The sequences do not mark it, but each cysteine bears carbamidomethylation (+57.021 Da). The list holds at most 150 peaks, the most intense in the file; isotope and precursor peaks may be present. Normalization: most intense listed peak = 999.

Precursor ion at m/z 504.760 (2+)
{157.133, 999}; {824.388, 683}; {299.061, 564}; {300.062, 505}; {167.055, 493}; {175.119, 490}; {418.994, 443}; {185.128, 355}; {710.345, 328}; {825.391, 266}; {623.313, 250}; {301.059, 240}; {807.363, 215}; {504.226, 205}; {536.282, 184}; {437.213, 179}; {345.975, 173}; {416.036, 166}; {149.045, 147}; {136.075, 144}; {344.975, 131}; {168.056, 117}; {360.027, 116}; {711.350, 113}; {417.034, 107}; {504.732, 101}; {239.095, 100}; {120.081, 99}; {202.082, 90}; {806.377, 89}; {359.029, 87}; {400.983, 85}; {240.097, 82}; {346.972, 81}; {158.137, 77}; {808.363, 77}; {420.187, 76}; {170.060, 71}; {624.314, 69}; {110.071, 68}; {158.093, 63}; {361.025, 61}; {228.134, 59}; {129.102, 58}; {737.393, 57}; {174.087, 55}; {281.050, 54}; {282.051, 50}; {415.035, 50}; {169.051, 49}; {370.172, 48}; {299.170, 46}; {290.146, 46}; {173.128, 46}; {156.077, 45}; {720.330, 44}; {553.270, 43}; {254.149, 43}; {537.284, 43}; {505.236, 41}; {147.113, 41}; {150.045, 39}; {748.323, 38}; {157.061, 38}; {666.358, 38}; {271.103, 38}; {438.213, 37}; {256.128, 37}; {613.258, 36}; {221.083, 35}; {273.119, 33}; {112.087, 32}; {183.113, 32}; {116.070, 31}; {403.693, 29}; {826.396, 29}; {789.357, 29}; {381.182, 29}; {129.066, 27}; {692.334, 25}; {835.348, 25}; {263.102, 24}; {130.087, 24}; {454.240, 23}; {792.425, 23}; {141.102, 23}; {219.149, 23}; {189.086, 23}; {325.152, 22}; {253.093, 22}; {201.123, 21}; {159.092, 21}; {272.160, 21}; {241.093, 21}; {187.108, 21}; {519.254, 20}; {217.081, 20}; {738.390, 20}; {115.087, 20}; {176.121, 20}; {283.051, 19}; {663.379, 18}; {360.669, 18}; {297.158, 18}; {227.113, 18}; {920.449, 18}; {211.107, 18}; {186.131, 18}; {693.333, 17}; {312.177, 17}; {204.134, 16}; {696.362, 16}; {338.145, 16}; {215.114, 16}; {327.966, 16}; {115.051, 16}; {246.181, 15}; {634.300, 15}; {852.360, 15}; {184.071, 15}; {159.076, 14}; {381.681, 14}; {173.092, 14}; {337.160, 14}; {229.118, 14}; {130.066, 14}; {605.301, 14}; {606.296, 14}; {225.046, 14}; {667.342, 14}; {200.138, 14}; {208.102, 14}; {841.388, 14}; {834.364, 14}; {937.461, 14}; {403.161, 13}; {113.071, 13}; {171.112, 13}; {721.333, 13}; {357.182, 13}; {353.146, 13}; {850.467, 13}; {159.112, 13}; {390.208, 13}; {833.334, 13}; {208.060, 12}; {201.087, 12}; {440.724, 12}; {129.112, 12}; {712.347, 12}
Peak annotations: 175.12 = y1 | 290.15 = y2 | 437.21 = y3 | 536.28 = y4 | 623.31 = y5 | 710.35 = y6 | 824.39 = y7 | 185.13 = b2 | 299.17 = b3 | 158.09 = y1-NH3 | 273.12 = y2-NH3 | 420.19 = y3-NH3 | 519.25 = y4-NH3 | 605.30 = y5-H2O | 692.33 = y6-H2O | 806.38 = y7-H2O | 807.36 = y7-NH3 | 403.69 = y7-H2O 2+ | 920.45 = y8-NH3 | 157.13 = a2 | 159.11 = SV-CO internal | 174.09 = NS-CO internal | 184.07 = NS-H2O internal | 187.11 = SV internal | 200.14 = LN-CO internal | 202.08 = NS internal | 228.13 = LN internal | 263.10 = FD internal | 112.09 = R-NH3 immonium | 120.08 = F immonium | 129.11 = R immonium | 158.14 = a2 M+1 | 176.12 = y1 M+1 | 186.13 = b2 M+1 | 438.21 = y3 M+1 | 537.28 = y4 M+1 | 624.31 = y5 M+1 | 693.33 = y6-H2O M+1 | 711.35 = y6 M+1 | 712.35 = y6 M+2 | 808.36 = y7-NH3 M+1 | 825.39 = y7 M+1 | 826.40 = y7 M+2
Call: ALNSSVFDR
Certainty: confident
Other contenders: none
PTMs: none; Chemical formula: C43H69N13O15; Bond coverage: 7 of 8; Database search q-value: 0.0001; Stretches of unproven order: A1-L2

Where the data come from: Peptides were produced with trypsin as the protease. The instrument was Q Exactive, and the fragmentation method was HCD.